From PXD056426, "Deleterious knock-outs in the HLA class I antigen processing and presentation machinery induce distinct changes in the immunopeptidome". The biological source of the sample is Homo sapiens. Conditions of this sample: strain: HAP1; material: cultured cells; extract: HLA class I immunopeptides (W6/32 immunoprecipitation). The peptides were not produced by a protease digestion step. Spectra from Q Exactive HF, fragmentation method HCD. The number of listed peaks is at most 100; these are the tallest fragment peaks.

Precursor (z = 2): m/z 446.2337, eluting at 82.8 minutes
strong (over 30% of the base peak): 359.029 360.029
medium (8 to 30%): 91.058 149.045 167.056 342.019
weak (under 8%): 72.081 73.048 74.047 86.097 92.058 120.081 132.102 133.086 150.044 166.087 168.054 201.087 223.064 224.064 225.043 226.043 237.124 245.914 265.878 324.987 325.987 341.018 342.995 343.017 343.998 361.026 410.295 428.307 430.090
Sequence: AEVANAVAF (90%)
Chemical formula: C40H62N10O13; Intensity explained: 5%; Backbone bonds with an ion: 3 of 8; Order not shown by the fragments: A1-E2, V3-V7
Peaks accounted for: y1 = 166.087 | y2 = 237.124 | b2 = 201.087 | Imm-V = 72.081 | Imm-F = 120.081